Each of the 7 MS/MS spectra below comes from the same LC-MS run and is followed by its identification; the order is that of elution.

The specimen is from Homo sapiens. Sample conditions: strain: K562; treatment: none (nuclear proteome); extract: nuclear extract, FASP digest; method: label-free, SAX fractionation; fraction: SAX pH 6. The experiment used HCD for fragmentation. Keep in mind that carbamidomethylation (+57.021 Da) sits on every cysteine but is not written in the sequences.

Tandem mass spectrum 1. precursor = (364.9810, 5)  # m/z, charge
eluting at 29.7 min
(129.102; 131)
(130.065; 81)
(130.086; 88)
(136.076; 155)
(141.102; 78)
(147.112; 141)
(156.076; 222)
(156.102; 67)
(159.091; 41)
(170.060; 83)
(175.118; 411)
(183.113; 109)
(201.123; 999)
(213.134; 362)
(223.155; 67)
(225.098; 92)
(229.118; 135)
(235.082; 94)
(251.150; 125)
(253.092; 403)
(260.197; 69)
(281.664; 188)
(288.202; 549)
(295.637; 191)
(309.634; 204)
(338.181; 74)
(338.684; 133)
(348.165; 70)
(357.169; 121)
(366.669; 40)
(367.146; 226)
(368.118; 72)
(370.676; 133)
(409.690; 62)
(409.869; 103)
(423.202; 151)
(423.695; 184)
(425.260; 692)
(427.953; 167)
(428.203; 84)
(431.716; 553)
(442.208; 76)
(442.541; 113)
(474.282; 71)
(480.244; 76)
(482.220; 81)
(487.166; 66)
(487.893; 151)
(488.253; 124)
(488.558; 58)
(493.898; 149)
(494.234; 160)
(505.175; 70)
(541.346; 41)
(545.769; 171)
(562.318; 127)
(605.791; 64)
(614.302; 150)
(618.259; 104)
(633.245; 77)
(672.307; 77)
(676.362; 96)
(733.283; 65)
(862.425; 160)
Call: IDLHN[Deamidated]HDLGENHHLR
Est. probability: 0.99
Runners-up: none in contention
Mods: deamidation on N5
Matched intensity: 63%
Organism: Homo sapiens
Precursor neutral mass: 1819.869 Da
Residues whose order the peaks leave open: I1-D2, H4-N5, G9-E10
Explained peaks:
(129.102; 131) = unassigned
(130.065; 81) = unassigned
(130.086; 88) = unassigned
(136.076; 155) = unassigned
(141.102; 78) = unassigned
(147.112; 141) = unassigned
(156.076; 222) = unassigned
(156.102; 67) = unassigned
(159.091; 41) = unassigned
(170.060; 83) = unassigned
(175.118; 411) = y_1
(183.113; 109) = unassigned
(201.123; 999) = a_2
(213.134; 362) = y_3^2
(223.155; 67) = LH-CO internal
(225.098; 92) = HN[Deamidated]-CO internal
(229.118; 135) = b_2
(235.082; 94) = unassigned
(251.150; 125) = LH internal
(253.092; 403) = HN[Deamidated] internal
(260.197; 69) = unassigned
(281.664; 188) = y_4^2
(288.202; 549) = y_2
(295.637; 191) = unassigned
(309.634; 204) = unassigned
(338.181; 74) = unassigned
(338.684; 133) = y_5^2
(348.165; 70) = unassigned
(357.169; 121) = b_6-H2O^2
(366.669; 40) = unassigned
(367.146; 226) = unassigned
(368.118; 72) = N[Deamidated]HD internal
(370.676; 133) = unassigned
(409.690; 62) = unassigned
(409.869; 103) = y_10^3
(423.202; 151) = y_7-NH3^2
(423.695; 184) = unassigned
(425.260; 692) = y_3
(427.953; 167) = unassigned
(428.203; 84) = unassigned
(431.716; 553) = y_7^2
(442.208; 76) = unassigned
(442.541; 113) = unassigned
(474.282; 71) = unassigned
(480.244; 76) = unassigned
(482.220; 81) = unassigned
(487.166; 66) = unassigned
(487.893; 151) = unassigned
(488.253; 124) = y_8^2
(488.558; 58) = unassigned
(493.898; 149) = y_12^3
(494.234; 160) = y_12^3 isotope
(505.175; 70) = HN[Deamidated]HD internal
(541.346; 41) = unassigned
(545.769; 171) = y_9^2
(562.318; 127) = y_4
(605.791; 64) = y_10-NH3^2
(614.302; 150) = y_10^2
(618.259; 104) = unassigned
(633.245; 77) = unassigned
(672.307; 77) = unassigned
(676.362; 96) = y_5
(733.283; 65) = unassigned
(862.425; 160) = y_7

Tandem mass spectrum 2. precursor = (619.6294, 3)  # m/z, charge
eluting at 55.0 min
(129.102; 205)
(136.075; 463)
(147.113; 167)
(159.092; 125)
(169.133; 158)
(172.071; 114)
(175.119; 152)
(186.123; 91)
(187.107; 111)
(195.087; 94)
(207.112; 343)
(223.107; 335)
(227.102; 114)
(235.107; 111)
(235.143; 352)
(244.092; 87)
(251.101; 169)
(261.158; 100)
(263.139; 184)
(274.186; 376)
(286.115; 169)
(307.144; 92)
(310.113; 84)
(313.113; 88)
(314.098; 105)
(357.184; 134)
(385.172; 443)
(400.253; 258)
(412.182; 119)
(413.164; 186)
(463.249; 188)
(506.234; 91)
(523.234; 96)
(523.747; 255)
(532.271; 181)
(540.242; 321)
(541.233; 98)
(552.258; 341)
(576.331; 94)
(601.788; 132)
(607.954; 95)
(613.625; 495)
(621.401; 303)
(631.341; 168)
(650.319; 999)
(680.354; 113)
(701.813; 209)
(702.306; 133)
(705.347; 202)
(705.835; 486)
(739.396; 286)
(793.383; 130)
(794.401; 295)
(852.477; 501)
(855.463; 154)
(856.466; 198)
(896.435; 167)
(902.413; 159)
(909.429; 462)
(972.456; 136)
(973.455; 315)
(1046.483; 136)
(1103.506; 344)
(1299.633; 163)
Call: QSDVQPVGHDYVEEVR
Est. probability: 0.99
Runners-up: none in contention
Mods: none
Matched intensity: 54%
Organism: Homo sapiens
Precursor neutral mass: 1855.866 Da
Residues whose order the peaks leave open: Q1-Q5
Explained peaks:
(129.102; 205) = unassigned
(136.075; 463) = Imm-Y
(147.113; 167) = unassigned
(159.092; 125) = unassigned
(169.133; 158) = unassigned
(172.071; 114) = unassigned
(175.119; 152) = y_1
(186.123; 91) = unassigned
(187.107; 111) = unassigned
(195.087; 94) = GH internal
(207.112; 343) = unassigned
(223.107; 335) = unassigned
(227.102; 114) = unassigned
(235.107; 111) = unassigned
(235.143; 352) = YV-CO internal
(244.092; 87) = unassigned
(251.101; 169) = unassigned
(261.158; 100) = unassigned
(263.139; 184) = YV internal
(274.186; 376) = y_2
(286.115; 169) = unassigned
(307.144; 92) = unassigned
(310.113; 84) = GHD internal
(313.113; 88) = b_3-H2O
(314.098; 105) = b_3-NH3
(357.184; 134) = unassigned
(385.172; 443) = unassigned
(400.253; 258) = unassigned
(412.182; 119) = b_4-H2O
(413.164; 186) = b_4-NH3
(463.249; 188) = unassigned
(506.234; 91) = PVGHD internal
(523.234; 96) = b_10-H2O^2
(523.747; 255) = y_8^2
(532.271; 181) = y_4
(540.242; 321) = b_5-H2O
(541.233; 98) = unassigned
(552.258; 341) = y_9^2
(576.331; 94) = unassigned
(601.788; 132) = y_10^2
(607.954; 95) = unassigned
(613.625; 495) = p-H2O^3
(621.401; 303) = unassigned
(631.341; 168) = y_5
(650.319; 999) = y_11^2
(680.354; 113) = unassigned
(701.813; 209) = unassigned
(702.306; 133) = unassigned
(705.347; 202) = y_12-H2O^2
(705.835; 486) = y_12-NH3^2
(739.396; 286) = unassigned
(793.383; 130) = b_8-H2O
(794.401; 295) = y_6
(852.477; 501) = unassigned
(855.463; 154) = unassigned
(856.466; 198) = unassigned
(896.435; 167) = unassigned
(902.413; 159) = unassigned
(909.429; 462) = y_7
(972.456; 136) = unassigned
(973.455; 315) = unassigned
(1046.483; 136) = y_8
(1103.506; 344) = y_9
(1299.633; 163) = y_11

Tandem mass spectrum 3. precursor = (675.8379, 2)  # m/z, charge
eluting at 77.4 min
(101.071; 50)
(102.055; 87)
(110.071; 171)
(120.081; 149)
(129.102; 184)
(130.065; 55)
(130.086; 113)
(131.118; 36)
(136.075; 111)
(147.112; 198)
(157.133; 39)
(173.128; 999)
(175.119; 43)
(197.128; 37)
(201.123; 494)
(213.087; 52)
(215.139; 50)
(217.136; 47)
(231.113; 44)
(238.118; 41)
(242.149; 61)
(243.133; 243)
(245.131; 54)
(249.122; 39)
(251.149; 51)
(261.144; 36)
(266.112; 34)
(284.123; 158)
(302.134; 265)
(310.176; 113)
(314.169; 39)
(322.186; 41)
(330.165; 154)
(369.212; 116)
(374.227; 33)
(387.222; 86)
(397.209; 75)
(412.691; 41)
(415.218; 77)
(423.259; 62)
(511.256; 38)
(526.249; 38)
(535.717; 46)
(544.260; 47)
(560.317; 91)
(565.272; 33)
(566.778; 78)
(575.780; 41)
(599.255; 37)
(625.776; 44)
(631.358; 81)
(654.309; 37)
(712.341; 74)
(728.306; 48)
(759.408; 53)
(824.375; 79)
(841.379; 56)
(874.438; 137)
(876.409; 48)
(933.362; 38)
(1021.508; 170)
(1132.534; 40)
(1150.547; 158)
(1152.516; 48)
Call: SLEFDQAHLYK
Est. probability: 0.99
Runners-up: none in contention
Mods: none
Matched intensity: 66%
Organism: Homo sapiens
Precursor neutral mass: 1349.661 Da
Residues whose order the peaks leave open: S1-L2
Explained peaks:
(101.071; 50) = Imm-Q
(102.055; 87) = Imm-E
(110.071; 171) = Imm-H
(120.081; 149) = Imm-F
(129.102; 184) = y_1-H2O
(130.065; 55) = unassigned
(130.086; 113) = y_1-NH3
(131.118; 36) = unassigned
(136.075; 111) = Imm-Y
(147.112; 198) = y_1
(157.133; 39) = unassigned
(173.128; 999) = a_2
(175.119; 43) = unassigned
(197.128; 37) = unassigned
(201.123; 494) = b_2
(213.087; 52) = unassigned
(215.139; 50) = LE-CO internal
(217.136; 47) = unassigned
(231.113; 44) = unassigned
(238.118; 41) = unassigned
(242.149; 61) = unassigned
(243.133; 243) = LE internal
(245.131; 54) = unassigned
(249.122; 39) = unassigned
(251.149; 51) = HL internal
(261.144; 36) = unassigned
(266.112; 34) = unassigned
(284.123; 158) = unassigned
(302.134; 265) = unassigned
(310.176; 113) = y_2
(314.169; 39) = unassigned
(322.186; 41) = AHL internal
(330.165; 154) = b_3
(369.212; 116) = unassigned
(374.227; 33) = unassigned
(387.222; 86) = unassigned
(397.209; 75) = unassigned
(412.691; 41) = unassigned
(415.218; 77) = unassigned
(423.259; 62) = y_3
(511.256; 38) = y_8^2
(526.249; 38) = unassigned
(535.717; 46) = unassigned
(544.260; 47) = unassigned
(560.317; 91) = y_4
(565.272; 33) = unassigned
(566.778; 78) = y_9-H2O^2
(575.780; 41) = y_9^2
(599.255; 37) = unassigned
(625.776; 44) = unassigned
(631.358; 81) = y_5
(654.309; 37) = unassigned
(712.341; 74) = unassigned
(728.306; 48) = unassigned
(759.408; 53) = y_6
(824.375; 79) = unassigned
(841.379; 56) = unassigned
(874.438; 137) = y_7
(876.409; 48) = unassigned
(933.362; 38) = unassigned
(1021.508; 170) = y_8
(1132.534; 40) = y_9-H2O
(1150.547; 158) = y_9
(1152.516; 48) = unassigned

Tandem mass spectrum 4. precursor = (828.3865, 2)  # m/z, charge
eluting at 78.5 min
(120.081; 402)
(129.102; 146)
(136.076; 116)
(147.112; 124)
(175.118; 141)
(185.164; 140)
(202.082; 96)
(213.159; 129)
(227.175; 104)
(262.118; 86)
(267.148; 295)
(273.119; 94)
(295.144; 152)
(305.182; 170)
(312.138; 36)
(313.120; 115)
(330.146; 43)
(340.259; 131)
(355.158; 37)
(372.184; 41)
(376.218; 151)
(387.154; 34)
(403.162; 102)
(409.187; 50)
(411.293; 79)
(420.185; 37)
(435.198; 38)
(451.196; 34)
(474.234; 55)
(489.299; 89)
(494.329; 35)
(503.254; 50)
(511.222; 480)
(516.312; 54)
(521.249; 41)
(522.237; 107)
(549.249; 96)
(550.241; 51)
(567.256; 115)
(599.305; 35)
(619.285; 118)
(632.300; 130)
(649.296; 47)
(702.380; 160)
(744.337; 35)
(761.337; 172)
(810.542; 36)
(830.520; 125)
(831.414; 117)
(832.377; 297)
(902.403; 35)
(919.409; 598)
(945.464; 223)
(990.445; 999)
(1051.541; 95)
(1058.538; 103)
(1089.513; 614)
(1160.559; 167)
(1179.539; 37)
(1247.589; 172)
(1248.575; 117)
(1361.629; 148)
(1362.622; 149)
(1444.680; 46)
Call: FFNSAVASAEEEQAR
Est. probability: 0.99
Runners-up: none in contention
Mods: none
Matched intensity: 57%
Precursor neutral mass: 1654.758 Da
Residues whose order the peaks leave open: E12-A14
Explained peaks:
(120.081; 402) = Imm-F
(129.102; 146) = unassigned
(136.076; 116) = unassigned
(147.112; 124) = unassigned
(175.118; 141) = y_1
(185.164; 140) = unassigned
(202.082; 96) = NS internal
(213.159; 129) = unassigned
(227.175; 104) = unassigned
(262.118; 86) = FN internal
(267.148; 295) = a_2
(273.119; 94) = NSA internal
(295.144; 152) = b_2
(305.182; 170) = unassigned
(312.138; 36) = unassigned
(313.120; 115) = unassigned
(330.146; 43) = unassigned
(340.259; 131) = unassigned
(355.158; 37) = unassigned
(372.184; 41) = NSAV internal
(376.218; 151) = unassigned
(387.154; 34) = unassigned
(403.162; 102) = unassigned
(409.187; 50) = b_3
(411.293; 79) = unassigned
(420.185; 37) = FNSA internal
(435.198; 38) = unassigned
(451.196; 34) = unassigned
(474.234; 55) = unassigned
(489.299; 89) = unassigned
(494.329; 35) = unassigned
(503.254; 50) = y_4
(511.222; 480) = unassigned
(516.312; 54) = unassigned
(521.249; 41) = unassigned
(522.237; 107) = unassigned
(549.249; 96) = b_5-H2O
(550.241; 51) = unassigned
(567.256; 115) = b_5
(599.305; 35) = unassigned
(619.285; 118) = unassigned
(632.300; 130) = y_5
(649.296; 47) = b_6-NH3
(702.380; 160) = unassigned
(744.337; 35) = unassigned
(761.337; 172) = y_6
(810.542; 36) = unassigned
(830.520; 125) = unassigned
(831.414; 117) = unassigned
(832.377; 297) = y_7
(902.403; 35) = unassigned
(919.409; 598) = y_8
(945.464; 223) = unassigned
(990.445; 999) = y_9
(1051.541; 95) = unassigned
(1058.538; 103) = unassigned
(1089.513; 614) = y_10
(1160.559; 167) = y_11
(1179.539; 37) = unassigned
(1247.589; 172) = y_12
(1248.575; 117) = unassigned
(1361.629; 148) = y_13
(1362.622; 149) = y_13 isotope
(1444.680; 46) = unassigned

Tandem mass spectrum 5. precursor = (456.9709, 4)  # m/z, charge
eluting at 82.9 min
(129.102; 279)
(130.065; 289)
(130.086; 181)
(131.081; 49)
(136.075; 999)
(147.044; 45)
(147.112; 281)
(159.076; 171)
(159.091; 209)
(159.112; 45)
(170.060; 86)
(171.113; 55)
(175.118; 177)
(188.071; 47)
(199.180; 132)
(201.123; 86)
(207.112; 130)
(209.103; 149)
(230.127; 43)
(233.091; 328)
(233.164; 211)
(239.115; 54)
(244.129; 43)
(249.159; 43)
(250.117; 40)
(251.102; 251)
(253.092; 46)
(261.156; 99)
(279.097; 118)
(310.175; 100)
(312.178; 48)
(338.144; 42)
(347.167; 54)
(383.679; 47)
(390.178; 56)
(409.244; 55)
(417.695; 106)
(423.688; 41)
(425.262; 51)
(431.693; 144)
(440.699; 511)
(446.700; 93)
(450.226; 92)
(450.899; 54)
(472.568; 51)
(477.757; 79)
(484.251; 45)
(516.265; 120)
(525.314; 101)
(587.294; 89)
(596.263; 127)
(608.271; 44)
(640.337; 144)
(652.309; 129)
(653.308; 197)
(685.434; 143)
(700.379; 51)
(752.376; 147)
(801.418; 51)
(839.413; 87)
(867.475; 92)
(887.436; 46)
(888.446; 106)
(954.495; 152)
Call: YDPTHAWSGGLDHQLK
Est. probability: 0.90
Runners-up: none in contention
Mods: none
Matched intensity: 38%
Organism: Homo sapiens
Precursor neutral mass: 1823.854 Da
Residues whose order the peaks leave open: Y1-D2, P3-T4, H5-W7, G9-L11, H13-L15
Explained peaks:
(129.102; 279) = y_1-H2O
(130.065; 289) = unassigned
(130.086; 181) = y_1-NH3
(131.081; 49) = unassigned
(136.075; 999) = Imm-Y
(147.044; 45) = unassigned
(147.112; 281) = y_1
(159.076; 171) = unassigned
(159.091; 209) = Imm-W
(159.112; 45) = unassigned
(170.060; 86) = unassigned
(171.113; 55) = unassigned
(175.118; 177) = unassigned
(188.071; 47) = unassigned
(199.180; 132) = unassigned
(201.123; 86) = unassigned
(207.112; 130) = unassigned
(209.103; 149) = unassigned
(230.127; 43) = unassigned
(233.091; 328) = unassigned
(233.164; 211) = unassigned
(239.115; 54) = unassigned
(244.129; 43) = unassigned
(249.159; 43) = unassigned
(250.117; 40) = unassigned
(251.102; 251) = a_2
(253.092; 46) = unassigned
(261.156; 99) = unassigned
(279.097; 118) = b_2
(310.175; 100) = unassigned
(312.178; 48) = unassigned
(338.144; 42) = unassigned
(347.167; 54) = unassigned
(383.679; 47) = unassigned
(390.178; 56) = unassigned
(409.244; 55) = unassigned
(417.695; 106) = unassigned
(423.688; 41) = unassigned
(425.262; 51) = unassigned
(431.693; 144) = unassigned
(440.699; 511) = unassigned
(446.700; 93) = unassigned
(450.226; 92) = y_12^3
(450.899; 54) = unassigned
(472.568; 51) = unassigned
(477.757; 79) = y_9^2
(484.251; 45) = unassigned
(516.265; 120) = y_14^3
(525.314; 101) = y_4
(587.294; 89) = unassigned
(596.263; 127) = unassigned
(608.271; 44) = unassigned
(640.337; 144) = y_5
(652.309; 129) = unassigned
(653.308; 197) = unassigned
(685.434; 143) = unassigned
(700.379; 51) = unassigned
(752.376; 147) = unassigned
(801.418; 51) = unassigned
(839.413; 87) = unassigned
(867.475; 92) = y_8
(887.436; 46) = unassigned
(888.446; 106) = unassigned
(954.495; 152) = y_9

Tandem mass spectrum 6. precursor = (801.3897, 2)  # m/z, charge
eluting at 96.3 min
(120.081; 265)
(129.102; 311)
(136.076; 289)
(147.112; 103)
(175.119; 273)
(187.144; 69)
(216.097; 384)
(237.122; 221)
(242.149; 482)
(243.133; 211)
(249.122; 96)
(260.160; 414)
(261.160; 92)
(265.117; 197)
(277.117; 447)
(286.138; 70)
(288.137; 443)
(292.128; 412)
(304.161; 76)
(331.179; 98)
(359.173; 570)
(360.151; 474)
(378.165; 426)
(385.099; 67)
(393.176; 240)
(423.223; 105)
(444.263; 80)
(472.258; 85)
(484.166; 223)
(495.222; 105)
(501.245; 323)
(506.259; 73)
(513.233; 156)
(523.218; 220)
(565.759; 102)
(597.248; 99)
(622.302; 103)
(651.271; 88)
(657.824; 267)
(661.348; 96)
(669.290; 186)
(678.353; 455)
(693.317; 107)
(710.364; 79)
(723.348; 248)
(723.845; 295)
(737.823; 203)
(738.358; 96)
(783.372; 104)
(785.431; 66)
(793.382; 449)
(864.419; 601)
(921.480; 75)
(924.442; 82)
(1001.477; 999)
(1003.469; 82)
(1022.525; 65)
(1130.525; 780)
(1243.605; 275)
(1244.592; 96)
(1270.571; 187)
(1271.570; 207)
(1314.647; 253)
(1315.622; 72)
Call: GVMAIEHADFAGVER
Est. probability: 0.99
Runners-up: none in contention
Mods: none
Matched intensity: 52%
Organism: Homo sapiens
Precursor neutral mass: 1600.765 Da
Residues whose order the peaks leave open: G1-V2, F10-V13
Explained peaks:
(120.081; 265) = Imm-F
(129.102; 311) = a_2
(136.076; 289) = unassigned
(147.112; 103) = unassigned
(175.119; 273) = y_1
(187.144; 69) = unassigned
(216.097; 384) = unassigned
(237.122; 221) = unassigned
(242.149; 482) = unassigned
(243.133; 211) = IE internal
(249.122; 96) = unassigned
(260.160; 414) = unassigned
(261.160; 92) = unassigned
(265.117; 197) = unassigned
(277.117; 447) = unassigned
(286.138; 70) = GVE internal
(288.137; 443) = b_3
(292.128; 412) = unassigned
(304.161; 76) = y_2
(331.179; 98) = a_4
(359.173; 570) = b_4
(360.151; 474) = unassigned
(378.165; 426) = unassigned
(385.099; 67) = unassigned
(393.176; 240) = unassigned
(423.223; 105) = unassigned
(444.263; 80) = a_5
(472.258; 85) = b_5
(484.166; 223) = unassigned
(495.222; 105) = unassigned
(501.245; 323) = y_9^2
(506.259; 73) = unassigned
(513.233; 156) = unassigned
(523.218; 220) = unassigned
(565.759; 102) = y_10^2
(597.248; 99) = unassigned
(622.302; 103) = y_11^2
(651.271; 88) = unassigned
(657.824; 267) = y_12^2
(661.348; 96) = unassigned
(669.290; 186) = unassigned
(678.353; 455) = y_6
(693.317; 107) = unassigned
(710.364; 79) = a_7
(723.348; 248) = y_13^2
(723.845; 295) = y_13^2 isotope
(737.823; 203) = unassigned
(738.358; 96) = b_7
(783.372; 104) = unassigned
(785.431; 66) = unassigned
(793.382; 449) = y_7
(864.419; 601) = y_8
(921.480; 75) = unassigned
(924.442; 82) = unassigned
(1001.477; 999) = y_9
(1003.469; 82) = unassigned
(1022.525; 65) = unassigned
(1130.525; 780) = y_10
(1243.605; 275) = y_11
(1244.592; 96) = unassigned
(1270.571; 187) = unassigned
(1271.570; 207) = unassigned
(1314.647; 253) = y_12
(1315.622; 72) = unassigned

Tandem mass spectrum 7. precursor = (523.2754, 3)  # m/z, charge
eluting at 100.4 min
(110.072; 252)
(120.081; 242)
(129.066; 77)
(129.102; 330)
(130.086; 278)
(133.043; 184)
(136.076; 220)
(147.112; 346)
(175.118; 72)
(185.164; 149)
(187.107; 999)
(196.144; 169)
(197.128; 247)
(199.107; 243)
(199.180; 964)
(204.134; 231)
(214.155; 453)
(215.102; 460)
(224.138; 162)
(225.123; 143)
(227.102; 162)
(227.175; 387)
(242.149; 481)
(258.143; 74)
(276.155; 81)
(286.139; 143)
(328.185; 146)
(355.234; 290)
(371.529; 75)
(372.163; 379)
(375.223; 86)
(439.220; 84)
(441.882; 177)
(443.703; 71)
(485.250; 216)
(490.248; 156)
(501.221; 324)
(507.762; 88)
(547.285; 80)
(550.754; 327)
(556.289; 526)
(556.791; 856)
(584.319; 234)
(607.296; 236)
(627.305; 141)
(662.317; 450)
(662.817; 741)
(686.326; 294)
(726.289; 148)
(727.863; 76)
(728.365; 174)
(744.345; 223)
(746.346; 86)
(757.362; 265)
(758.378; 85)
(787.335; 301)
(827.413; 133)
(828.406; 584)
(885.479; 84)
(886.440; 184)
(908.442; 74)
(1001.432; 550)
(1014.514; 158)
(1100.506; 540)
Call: ILQIVDVCHDVEK
Est. probability: 0.99
Runners-up: none in contention
Mods: only the fixed ones
Matched intensity: 43%
Organism: Homo sapiens
Precursor neutral mass: 1566.804 Da
Residues whose order the peaks leave open: none
Explained peaks:
(110.072; 252) = Imm-H
(120.081; 242) = unassigned
(129.066; 77) = unassigned
(129.102; 330) = y_1-H2O
(130.086; 278) = y_1-NH3
(133.043; 184) = Imm-C(cam)
(136.076; 220) = unassigned
(147.112; 346) = y_1
(175.118; 72) = unassigned
(185.164; 149) = unassigned
(187.107; 999) = unassigned
(196.144; 169) = unassigned
(197.128; 247) = unassigned
(199.107; 243) = unassigned
(199.180; 964) = a_2
(204.134; 231) = unassigned
(214.155; 453) = unassigned
(215.102; 460) = unassigned
(224.138; 162) = unassigned
(225.123; 143) = unassigned
(227.102; 162) = unassigned
(227.175; 387) = b_2
(242.149; 481) = unassigned
(258.143; 74) = y_2-H2O
(276.155; 81) = y_2
(286.139; 143) = unassigned
(328.185; 146) = IVD internal
(355.234; 290) = b_3
(371.529; 75) = unassigned
(372.163; 379) = unassigned
(375.223; 86) = y_3
(439.220; 84) = unassigned
(441.882; 177) = unassigned
(443.703; 71) = y_7^2
(485.250; 216) = unassigned
(490.248; 156) = y_4
(501.221; 324) = y_8^2
(507.762; 88) = unassigned
(547.285; 80) = unassigned
(550.754; 327) = y_9^2
(556.289; 526) = unassigned
(556.791; 856) = unassigned
(584.319; 234) = unassigned
(607.296; 236) = y_10^2
(627.305; 141) = y_5
(662.317; 450) = y_11-H2O^2
(662.817; 741) = y_11-NH3^2
(686.326; 294) = unassigned
(726.289; 148) = unassigned
(727.863; 76) = y_12^2
(728.365; 174) = unassigned
(744.345; 223) = unassigned
(746.346; 86) = unassigned
(757.362; 265) = unassigned
(758.378; 85) = unassigned
(787.335; 301) = y_6
(827.413; 133) = unassigned
(828.406; 584) = unassigned
(885.479; 84) = unassigned
(886.440; 184) = unassigned
(908.442; 74) = unassigned
(1001.432; 550) = y_8
(1014.514; 158) = unassigned
(1100.506; 540) = y_9